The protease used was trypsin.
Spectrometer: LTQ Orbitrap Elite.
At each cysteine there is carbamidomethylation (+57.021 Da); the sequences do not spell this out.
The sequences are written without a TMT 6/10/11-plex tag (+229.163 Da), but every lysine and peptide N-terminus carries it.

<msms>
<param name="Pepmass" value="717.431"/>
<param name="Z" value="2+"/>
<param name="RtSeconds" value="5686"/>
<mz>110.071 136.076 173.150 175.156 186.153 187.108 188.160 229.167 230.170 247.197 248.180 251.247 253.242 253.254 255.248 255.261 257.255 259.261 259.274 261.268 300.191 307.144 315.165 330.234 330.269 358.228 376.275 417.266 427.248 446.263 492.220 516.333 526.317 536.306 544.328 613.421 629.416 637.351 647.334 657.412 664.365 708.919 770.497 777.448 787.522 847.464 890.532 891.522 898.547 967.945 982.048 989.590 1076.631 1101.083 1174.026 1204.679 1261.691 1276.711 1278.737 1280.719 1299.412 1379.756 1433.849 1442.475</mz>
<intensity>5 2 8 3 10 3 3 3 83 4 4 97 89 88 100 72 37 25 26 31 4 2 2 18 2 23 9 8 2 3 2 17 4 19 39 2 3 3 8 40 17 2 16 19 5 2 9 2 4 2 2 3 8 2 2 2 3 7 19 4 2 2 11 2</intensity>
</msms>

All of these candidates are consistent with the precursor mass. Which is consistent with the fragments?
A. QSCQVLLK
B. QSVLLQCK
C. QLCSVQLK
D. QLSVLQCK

Which one? B, QSVLLQCK.

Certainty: almost certain, 99%
Matched peaks:
230.17: tag ion
657.41: b4
544.33: b3
358.23: b1
536.31: y2
777.45: y4
330.23: a1
664.37: y3
516.33: a3
770.50: b5
1433.85: parent
376.28: y1
890.53: y5
417.27: a2
1076.63: y7
647.33: y3-NH3
898.55: b6
300.19: SVL internal
526.32: b3-H2O
629.42: a4
427.25: b2-H2O
708.92: parent-NH3++